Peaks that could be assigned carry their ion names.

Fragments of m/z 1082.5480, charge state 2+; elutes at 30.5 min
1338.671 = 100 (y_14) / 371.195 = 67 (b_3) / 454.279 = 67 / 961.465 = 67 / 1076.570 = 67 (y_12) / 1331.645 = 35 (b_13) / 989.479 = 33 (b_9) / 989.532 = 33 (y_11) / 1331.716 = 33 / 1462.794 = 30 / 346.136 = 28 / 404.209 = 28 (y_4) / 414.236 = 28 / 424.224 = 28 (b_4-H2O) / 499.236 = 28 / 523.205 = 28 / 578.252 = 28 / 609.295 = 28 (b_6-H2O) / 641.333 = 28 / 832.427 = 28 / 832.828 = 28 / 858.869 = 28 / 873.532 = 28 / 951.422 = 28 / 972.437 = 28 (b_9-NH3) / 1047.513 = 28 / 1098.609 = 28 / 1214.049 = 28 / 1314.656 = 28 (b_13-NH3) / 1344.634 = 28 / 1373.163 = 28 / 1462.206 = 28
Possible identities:
1. EQIANAAQYVSGVVTGATEGAK (0.90)
Calculated monoisotopic mass: 2163.0808 Da
Precursor error: +0.3 ppm
Share of listed intensity explained: 41%
Bond coverage: 7 of 21
Precursor neutral mass: 2163.081 Da
Order not fixed by the main ion series: E1-I3, A4-Q8, G12-V13, V14-T18, E19-K22

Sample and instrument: Conditions of this sample: organism: Schwanniomyces etchellsii; strain: CECT 11406; material: yeast cells. The proteins had been digested by trypsin. The instrument used was TripleTOF 6600+.